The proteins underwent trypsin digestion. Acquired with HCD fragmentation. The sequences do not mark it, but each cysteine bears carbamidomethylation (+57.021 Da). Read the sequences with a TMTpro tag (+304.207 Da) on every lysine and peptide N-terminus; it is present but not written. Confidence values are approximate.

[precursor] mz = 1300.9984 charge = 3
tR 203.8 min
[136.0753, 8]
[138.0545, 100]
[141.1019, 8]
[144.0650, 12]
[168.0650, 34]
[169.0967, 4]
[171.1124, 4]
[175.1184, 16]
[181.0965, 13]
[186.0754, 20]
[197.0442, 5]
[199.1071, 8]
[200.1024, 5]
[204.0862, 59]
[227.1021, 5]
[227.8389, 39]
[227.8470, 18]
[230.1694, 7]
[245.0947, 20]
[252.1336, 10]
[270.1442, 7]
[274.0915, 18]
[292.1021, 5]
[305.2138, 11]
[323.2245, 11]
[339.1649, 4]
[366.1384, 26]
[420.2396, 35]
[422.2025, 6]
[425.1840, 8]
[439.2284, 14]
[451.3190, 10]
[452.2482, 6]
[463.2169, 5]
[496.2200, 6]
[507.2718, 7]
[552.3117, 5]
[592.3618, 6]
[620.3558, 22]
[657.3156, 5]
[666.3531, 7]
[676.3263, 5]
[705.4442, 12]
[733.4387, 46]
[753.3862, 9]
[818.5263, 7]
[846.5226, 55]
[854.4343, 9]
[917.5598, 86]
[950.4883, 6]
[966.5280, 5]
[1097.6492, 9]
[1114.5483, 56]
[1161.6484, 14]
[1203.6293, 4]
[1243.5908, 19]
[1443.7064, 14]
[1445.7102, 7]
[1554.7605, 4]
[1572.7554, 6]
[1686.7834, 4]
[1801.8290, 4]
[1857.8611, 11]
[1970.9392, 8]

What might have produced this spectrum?
N[Deamidated]SLLIAPM[Oxidation]PTASTAQILGNNESIEPYTSNIYTR
Match probability: 98%

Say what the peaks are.
mz,ion
175.1184,y1
439.2284,y3
552.3117,y4
666.3531,y5
753.3862,y6
854.4343,y7
1114.5483,y9
1243.5908,y10
1443.7064,y12
1572.7554,y13
1686.7834,y14
1857.8611,y16
1970.9392,y17
420.2396,b1
507.2718,b2
620.3558,b3
733.4387,b4
846.5226,b5
917.5598,b6
1161.6484,b8
422.2025,y3-NH3
1097.6492,b8-CH4SO
592.3618,a3
705.4442,a4
818.5263,a5
141.1019,int. AP-CO
169.0967,int. AP
171.1124,int. LG
181.0965,int. PT-H2O
199.1071,int. PT
200.1024,int. AQ
227.1021,int. EP
245.0947,int. PM[Oxidation]
252.1336,int. PTA-H2O
270.1442,int. PTA
676.3263,int. PYTSNI
136.0753,imm. Y
305.2138,intact tag

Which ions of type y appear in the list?
y1, y3, y4, y5, y6, y7, y9, y10, y12, y13, y14, y16 and y17.